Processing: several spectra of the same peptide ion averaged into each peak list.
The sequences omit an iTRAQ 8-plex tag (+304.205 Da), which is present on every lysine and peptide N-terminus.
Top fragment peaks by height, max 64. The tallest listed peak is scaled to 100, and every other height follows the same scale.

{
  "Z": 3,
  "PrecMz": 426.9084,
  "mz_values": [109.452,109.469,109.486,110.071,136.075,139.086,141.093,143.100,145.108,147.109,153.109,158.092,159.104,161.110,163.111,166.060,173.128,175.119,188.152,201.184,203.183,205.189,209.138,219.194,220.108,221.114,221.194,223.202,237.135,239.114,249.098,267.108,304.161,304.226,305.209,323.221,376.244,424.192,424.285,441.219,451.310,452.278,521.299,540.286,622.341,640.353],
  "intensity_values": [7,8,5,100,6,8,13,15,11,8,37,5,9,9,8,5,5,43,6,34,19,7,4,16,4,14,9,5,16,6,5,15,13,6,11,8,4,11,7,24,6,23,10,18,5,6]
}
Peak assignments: y1 175.119 | y2 304.161 | y3 441.219 | y3^2 221.114 | y4 540.286 | b1 452.278 | b3 640.353 | y1-NH3 158.092 | y3-NH3 424.192 | b2-H2O 521.299 | b3-H2O 622.341 | a1 424.285 | internal VH-CO 209.138 | internal VH 237.135 | internal HE-CO 239.114 | internal HE-H2O 249.098 | internal HE 267.108 | H immonium 110.071 | tag ion 305.209
First choice: FSTVVHER
Est. probability: 99%
Runners-up: none found
Modified residues: only the fixed ones
Calculated mass: 1277.7035 Da
Matched intensity: 55%
Cleavages seen: 6 of 7
Protein match: Catalase-3 (CAT3, Q42547)
Location: 103-110
Residues whose order the peaks leave open: S2-T3

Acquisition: Taxon: Arabidopsis thaliana. Fragmentation = HCD.